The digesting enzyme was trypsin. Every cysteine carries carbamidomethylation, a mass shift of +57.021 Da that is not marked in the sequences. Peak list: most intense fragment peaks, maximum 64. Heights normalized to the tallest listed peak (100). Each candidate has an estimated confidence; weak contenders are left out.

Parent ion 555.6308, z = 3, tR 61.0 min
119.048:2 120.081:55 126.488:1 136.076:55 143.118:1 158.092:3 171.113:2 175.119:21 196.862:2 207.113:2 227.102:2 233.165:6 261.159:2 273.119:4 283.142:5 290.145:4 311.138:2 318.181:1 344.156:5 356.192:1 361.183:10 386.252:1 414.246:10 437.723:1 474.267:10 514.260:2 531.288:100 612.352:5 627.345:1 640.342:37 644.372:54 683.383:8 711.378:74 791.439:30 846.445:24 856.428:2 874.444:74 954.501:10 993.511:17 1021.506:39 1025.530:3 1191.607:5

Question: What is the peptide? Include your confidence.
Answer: RVSAPEAYFLGLADR
Conf.: 99%
Other possibilities: none found

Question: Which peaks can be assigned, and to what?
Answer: y5 at 531.288, b8 at 874.444, b7 at 711.378, immonium Y at 136.076, b2-NH3 2+ at 120.081, y6 at 644.372, b9 at 1021.506, b6 at 640.342, y7 at 791.439, a8 at 846.445, y1 at 175.119, a9 at 993.511, y4 at 474.267, y8 at 954.501, y3 at 361.183, b4 at 414.246, a7 at 683.383, FL-CO internal at 233.165, b11 at 1191.607, y3-NH3 at 344.156, YF-CO internal at 283.142, y2 at 290.145, y2-NH3 at 273.119, y9 at 1025.530, y1-NH3 at 158.092, FL internal at 261.159, y5-NH3 at 514.260, YF internal at 311.138, PE internal at 227.102, LG internal at 171.113, b8-H2O at 856.428, b8 2+ at 437.723, FLG internal at 318.181, LG-CO internal at 143.118, b7 2+ at 356.192, y6-NH3 at 627.345, a4 at 386.252

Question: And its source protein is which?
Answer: Uncharacterized protein (SMACR_05937, A0A8S8ZE80), residues 229 to 243.

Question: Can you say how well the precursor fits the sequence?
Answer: By calculation the m/z is 555.6300, which means an error of +1.4 ppm.

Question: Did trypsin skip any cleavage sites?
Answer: 1; cleavage was missed after R1.

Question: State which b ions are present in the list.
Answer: b4, b6, b7, b8, b9 and b11.